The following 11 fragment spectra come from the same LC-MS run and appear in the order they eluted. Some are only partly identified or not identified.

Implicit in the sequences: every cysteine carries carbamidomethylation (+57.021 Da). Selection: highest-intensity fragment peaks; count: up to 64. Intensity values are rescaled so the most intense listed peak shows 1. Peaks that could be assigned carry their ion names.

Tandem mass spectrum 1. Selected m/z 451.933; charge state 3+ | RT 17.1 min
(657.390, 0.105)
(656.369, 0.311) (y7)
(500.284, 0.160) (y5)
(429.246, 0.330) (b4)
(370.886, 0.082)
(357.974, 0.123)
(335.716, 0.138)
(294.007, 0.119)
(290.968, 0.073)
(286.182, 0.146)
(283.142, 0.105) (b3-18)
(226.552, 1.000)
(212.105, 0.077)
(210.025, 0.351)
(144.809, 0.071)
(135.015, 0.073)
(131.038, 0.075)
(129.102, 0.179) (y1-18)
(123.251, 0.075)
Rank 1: KDGKGIVGVAPNAK
Reliability: toss-up, 60%

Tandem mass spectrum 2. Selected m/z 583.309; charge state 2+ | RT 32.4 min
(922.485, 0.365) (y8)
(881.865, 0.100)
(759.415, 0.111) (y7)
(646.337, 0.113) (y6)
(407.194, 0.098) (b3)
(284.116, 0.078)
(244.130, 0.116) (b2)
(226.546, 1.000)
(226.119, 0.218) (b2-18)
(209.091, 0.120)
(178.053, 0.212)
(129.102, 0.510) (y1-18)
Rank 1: DKYIEVDGVK
Reliability: very likely, 90%
Calculated mass: 1164.6027 Da
Matched intensity: 50%

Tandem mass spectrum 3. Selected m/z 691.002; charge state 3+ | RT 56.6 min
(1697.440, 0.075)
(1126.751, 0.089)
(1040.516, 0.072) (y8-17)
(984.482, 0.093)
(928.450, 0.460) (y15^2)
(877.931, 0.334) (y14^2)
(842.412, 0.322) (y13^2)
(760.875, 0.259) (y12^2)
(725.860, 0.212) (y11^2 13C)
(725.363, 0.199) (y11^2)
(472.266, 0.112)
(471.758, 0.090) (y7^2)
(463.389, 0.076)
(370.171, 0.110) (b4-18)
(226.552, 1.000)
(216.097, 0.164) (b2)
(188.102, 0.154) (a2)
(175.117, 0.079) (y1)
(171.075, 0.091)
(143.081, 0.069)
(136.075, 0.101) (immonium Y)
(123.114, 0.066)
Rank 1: NTTAYATQYDLYAYTRR
Reliability: very likely, 90%
Calculated mass: 2069.9807 Da
Matched intensity: 60%

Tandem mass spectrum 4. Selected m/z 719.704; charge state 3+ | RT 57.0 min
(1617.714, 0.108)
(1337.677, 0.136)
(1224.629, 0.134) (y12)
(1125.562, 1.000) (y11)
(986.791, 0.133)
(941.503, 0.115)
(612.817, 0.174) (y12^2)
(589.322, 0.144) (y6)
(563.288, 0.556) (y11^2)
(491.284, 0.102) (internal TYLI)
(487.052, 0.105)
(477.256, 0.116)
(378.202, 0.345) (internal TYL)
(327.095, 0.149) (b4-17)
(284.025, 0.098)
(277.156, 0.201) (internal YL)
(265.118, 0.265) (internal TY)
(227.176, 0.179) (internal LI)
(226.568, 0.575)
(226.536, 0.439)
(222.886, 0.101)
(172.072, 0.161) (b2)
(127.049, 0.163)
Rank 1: GNDGVTYLIVPSSHQSLNAGK
Reliability: toss-up, 60%

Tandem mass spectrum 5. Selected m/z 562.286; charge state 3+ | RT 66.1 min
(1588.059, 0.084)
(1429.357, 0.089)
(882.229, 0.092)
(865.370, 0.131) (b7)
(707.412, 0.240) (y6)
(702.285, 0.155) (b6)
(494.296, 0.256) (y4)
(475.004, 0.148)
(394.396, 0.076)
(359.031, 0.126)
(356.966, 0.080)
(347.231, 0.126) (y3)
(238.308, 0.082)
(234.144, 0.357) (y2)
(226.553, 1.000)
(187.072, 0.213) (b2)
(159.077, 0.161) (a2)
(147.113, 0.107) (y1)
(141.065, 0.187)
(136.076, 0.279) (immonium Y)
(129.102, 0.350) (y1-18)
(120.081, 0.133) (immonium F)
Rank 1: ADEEKEYLNVFISK
Reliability: near certain, 99%
Calculated mass: 1683.8356 Da
Matched intensity: 56%

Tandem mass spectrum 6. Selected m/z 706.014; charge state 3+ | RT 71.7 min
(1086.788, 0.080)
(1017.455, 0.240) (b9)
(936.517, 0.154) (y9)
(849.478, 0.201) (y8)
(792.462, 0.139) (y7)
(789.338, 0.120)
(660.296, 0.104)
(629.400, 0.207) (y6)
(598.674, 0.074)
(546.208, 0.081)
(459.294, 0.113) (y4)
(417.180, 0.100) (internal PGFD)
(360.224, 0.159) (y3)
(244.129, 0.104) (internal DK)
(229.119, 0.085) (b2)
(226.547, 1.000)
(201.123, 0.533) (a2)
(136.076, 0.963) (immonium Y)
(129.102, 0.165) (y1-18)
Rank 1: DIDKPGFDEYSGYGLVNVK
Reliability: very likely, 90%
Calculated mass: 2115.0161 Da
Matched intensity: 68%

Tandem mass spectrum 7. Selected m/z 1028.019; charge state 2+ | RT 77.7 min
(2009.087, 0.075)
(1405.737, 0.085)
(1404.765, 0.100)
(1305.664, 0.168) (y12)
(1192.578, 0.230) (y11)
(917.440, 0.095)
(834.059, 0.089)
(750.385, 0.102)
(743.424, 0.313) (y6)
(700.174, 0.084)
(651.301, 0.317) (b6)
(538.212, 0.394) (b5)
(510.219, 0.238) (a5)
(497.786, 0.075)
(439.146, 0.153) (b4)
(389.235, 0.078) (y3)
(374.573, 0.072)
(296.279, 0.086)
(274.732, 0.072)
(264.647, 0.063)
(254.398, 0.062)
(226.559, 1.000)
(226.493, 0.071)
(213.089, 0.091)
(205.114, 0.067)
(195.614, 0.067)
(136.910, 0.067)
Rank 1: (-17.03)-QDPDVIVIGGYGDPKEIEK
Reliability: very likely, 90%
Calculated mass: 2054.0208 Da
Matched intensity: 44%

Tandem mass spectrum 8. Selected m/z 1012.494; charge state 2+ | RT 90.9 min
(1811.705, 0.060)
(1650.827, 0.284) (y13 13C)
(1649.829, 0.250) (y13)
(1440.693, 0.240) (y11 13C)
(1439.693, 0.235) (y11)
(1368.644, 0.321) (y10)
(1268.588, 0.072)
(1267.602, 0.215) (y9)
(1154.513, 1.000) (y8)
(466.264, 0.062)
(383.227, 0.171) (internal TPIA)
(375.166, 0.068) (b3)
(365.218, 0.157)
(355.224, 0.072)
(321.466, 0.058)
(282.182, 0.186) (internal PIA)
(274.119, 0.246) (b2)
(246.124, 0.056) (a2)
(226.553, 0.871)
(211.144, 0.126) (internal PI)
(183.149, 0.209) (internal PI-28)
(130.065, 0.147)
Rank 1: SWTPIATLPETYYYYR
Reliability: very likely, 90%
Calculated mass: 2022.9727 Da
Matched intensity: 71%

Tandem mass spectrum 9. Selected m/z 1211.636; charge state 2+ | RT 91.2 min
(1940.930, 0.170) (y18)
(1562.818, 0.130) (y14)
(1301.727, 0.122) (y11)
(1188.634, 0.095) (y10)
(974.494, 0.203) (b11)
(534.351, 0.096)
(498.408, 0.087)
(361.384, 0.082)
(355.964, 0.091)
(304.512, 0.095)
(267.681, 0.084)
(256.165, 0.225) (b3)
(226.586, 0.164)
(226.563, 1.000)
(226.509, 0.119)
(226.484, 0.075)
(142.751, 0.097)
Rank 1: VGVLISSGM(+15.99)GGFLTLSEQNEVLR
Reliability: very likely, 90%
Calculated mass: 2421.2574 Da
Matched intensity: 32%

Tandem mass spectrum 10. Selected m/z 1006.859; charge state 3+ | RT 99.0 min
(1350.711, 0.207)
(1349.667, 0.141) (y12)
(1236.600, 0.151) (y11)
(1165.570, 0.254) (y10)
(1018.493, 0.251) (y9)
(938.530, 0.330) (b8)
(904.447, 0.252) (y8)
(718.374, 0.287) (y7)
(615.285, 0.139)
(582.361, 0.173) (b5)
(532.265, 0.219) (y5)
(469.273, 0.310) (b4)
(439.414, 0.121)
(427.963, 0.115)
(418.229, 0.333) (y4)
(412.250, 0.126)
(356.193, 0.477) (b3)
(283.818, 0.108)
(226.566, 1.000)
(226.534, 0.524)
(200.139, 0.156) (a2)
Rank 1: NIQIIENIPTM(+15.99)SVTVLAFNWSVNPSSK
Reliability: very likely, 90%
Calculated mass: 3017.5532 Da
Matched intensity: 59%

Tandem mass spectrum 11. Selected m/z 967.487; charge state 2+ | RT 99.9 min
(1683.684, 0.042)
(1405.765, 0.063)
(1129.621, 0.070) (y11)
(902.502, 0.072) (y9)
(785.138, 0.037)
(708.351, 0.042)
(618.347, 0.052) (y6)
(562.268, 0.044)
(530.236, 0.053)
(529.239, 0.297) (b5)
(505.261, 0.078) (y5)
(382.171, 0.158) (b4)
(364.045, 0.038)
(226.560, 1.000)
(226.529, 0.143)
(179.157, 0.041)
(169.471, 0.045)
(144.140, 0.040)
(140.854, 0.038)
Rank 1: (-17.03)-QGVNFFENLNAVLGEATK
Reliability: very likely, 90%
Calculated mass: 1932.9581 Da
Matched intensity: 31%

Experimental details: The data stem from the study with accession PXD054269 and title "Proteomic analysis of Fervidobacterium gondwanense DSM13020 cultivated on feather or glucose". The specimen is from Fervidobacterium gondwanense DSM 13020. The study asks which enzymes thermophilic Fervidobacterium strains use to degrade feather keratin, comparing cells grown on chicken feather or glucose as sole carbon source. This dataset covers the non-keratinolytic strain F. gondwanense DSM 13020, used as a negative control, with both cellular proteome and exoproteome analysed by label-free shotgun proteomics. Sample details: strain: DSM 13020; genome: CP126501. For digestion, trypsin was used. The data come from Orbitrap Exploris 480.